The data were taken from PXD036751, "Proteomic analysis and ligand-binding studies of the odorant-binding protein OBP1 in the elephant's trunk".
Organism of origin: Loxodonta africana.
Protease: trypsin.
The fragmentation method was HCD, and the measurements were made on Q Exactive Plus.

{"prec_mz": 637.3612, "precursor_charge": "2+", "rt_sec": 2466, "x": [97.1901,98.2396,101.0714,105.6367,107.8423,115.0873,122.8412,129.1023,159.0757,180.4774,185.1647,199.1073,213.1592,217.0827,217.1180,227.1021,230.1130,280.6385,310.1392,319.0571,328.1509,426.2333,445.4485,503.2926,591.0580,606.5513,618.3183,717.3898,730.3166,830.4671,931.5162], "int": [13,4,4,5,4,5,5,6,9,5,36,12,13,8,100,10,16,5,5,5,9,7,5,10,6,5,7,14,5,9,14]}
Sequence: TGAITLVN[Deamidated]QVTR (0.95)
Modifications: deamidation on N8
Formula: C54H96N16O19
Calculated monoisotopic mass: 1272.7038 Da
Precursor mass error: +3.2 ppm
Source protein: Desmoglein 1 (DSG1, G3TJF5)
Organism: Loxodonta africana
Ions assigned: Imm-Q 101.0714, b2 159.0757, b3 230.1130, b5-H2O 426.2333, y4 503.2926, y5 618.3183, y6 717.3898, y7 830.4671, y8 931.5162